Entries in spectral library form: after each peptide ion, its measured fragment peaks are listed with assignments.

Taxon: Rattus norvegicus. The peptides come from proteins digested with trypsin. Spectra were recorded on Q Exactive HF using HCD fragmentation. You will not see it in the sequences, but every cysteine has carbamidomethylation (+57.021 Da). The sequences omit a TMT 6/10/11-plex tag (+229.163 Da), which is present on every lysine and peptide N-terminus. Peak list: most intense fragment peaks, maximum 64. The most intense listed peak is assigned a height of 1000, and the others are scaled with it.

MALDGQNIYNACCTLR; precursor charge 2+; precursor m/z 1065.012
118.331   130
118.342   33
118.387   163
118.398   62
118.442   77
138.055   157
168.066   74
175.119   232 [y1]
186.075   49
204.087   154
217.177   90
217.202   41
230.171   403 [intact tag]
288.203   46 [y2]
333.216   150 [a1]
361.211   386 [b1]
376.275   44
389.252   50 [y3]
404.255   61 [a2]
432.249   368 [b2]
517.339   40 [a3]
532.256   34 [y4-NH3]
545.332   243 [b3]
549.283   46 [y4]
660.360   1000 [b4]
692.290   34 [y5-NH3]
709.313   61 [y5]
710.861   55
717.382   69 [b5]
745.495   36
780.350   71 [y6]
817.442   36 [a6]
845.436   124 [b6]
877.369   37 [y7-NH3]
894.391   113 [y7]
959.481   176 [b7]
1019.505   70
1043.012   69
1043.489   66
1044.535   46
1048.483   34
1056.014   113 [prec-H2O++]
1056.496   342 [prec-NH3++]
1057.470   326
1058.443   86
1072.567   188 [b8]
1170.547   60 [y9]
1235.631   87 [b9]
1284.583   106 [y10]
1349.682   49 [b10]
1385.760   41
1412.633   37 [y11]
1420.709   47 [b11]
1469.664   603 [y12]
1584.697   165 [y13]
1697.778   108 [y14]
1768.822   138 [y15]
1769.803   118
1770.762   47
1899.848   38
1954.874   37
1970.917   50
1971.899   140
1975.859   68
ID confidence: near certain

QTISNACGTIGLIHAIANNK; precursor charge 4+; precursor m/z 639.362
104.053   167
110.072   412 [imm H]
120.081   224
133.043   206 [imm C(cam)]
136.076   338
159.092   402
181.097   113
216.597   754
216.624   367
230.171   494 [intact tag]
248.182   203
278.150   831
304.294   149
349.226   122
376.276   609 [y1]
377.218   347
377.274   116
397.249   117
422.741   146
425.240   225
428.218   160
433.298   316
459.277   203 [b2]
473.328   121
477.323   234
492.290   238
498.792   108 [y7++]
531.838   134
572.362   275 [b3]
601.316   415
604.366   169 [y3]
605.378   249
611.361   338
613.387   232
624.892   351
635.373   167
641.005   147
659.367   371
675.407   436 [y4]
689.414   362
716.421   158
732.356   596
733.457   193
745.949   193
746.445   222
748.455   149
772.436   255
773.437   395 [b5]
775.964   130 [y13++]
776.456   224
788.479   309 [y5]
798.442   123
810.944   127
844.471   357 [b6]
845.445   505
847.466   144 [y14-NH3++]
858.439   486
859.512   270 [y6]
876.511   167
887.471   244
904.510   1000
971.527   542
996.573   190 [y7]
1084.624   175
ID confidence: near certain